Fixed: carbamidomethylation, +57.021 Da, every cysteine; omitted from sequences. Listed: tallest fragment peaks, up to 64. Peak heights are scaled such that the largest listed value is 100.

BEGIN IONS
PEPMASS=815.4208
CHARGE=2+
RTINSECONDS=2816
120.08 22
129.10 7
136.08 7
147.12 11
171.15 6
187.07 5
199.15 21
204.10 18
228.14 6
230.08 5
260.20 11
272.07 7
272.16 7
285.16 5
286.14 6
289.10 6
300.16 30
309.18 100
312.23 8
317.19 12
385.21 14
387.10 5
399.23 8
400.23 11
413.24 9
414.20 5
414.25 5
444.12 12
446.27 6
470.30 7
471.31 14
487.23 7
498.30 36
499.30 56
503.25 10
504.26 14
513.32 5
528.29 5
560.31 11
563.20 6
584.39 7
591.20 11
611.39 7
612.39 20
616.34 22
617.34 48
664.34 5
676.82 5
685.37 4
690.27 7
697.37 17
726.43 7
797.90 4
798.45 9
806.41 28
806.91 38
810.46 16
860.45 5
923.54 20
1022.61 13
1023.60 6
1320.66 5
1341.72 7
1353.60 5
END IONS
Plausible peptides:
  QCDGFVLLHNGEIK (confident, 99%)
Calculated mass: 1628.7981 Da
Precursor error: +17.8 ppm
Bond coverage: 9 of 13
Protein match: ABC transporter ATP-binding protein (RAK27_15620, A0AAW9K777)
Order taken from the database: Q1-C2, D3-F5, G11-E12
Peaks accounted for:
* 120.08 = immonium F
* 129.10 = y1-H2O
* 147.12 = y1
* 260.20 = y2
* 272.07 = b2-NH3
* 289.10 = b2
* 300.16 = int(GEI)
* 387.10 = b3-NH3
* 444.12 = b4-NH3
* 446.27 = y4
* 560.31 = y5
* 591.20 = b5-NH3
* 676.82 = b12-H2O(2+)
* 690.27 = b6-NH3
* 697.37 = y6
* 806.41 = prec-H2O(2+)
* 806.91 = prec-NH3(2+)
* 810.46 = y7
* 923.54 = y8
* 1022.61 = y9
* 1341.72 = y12
* 1353.60 = b12-NH3

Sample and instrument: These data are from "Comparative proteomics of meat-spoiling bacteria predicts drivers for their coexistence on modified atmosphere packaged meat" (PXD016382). The sample: material: bacterial cells; medium: meat simulation medium; time: exponential growth phase. Proteolysis was carried out with trypsin. Instrument: Q Exactive HF-X (fragmentation by HCD).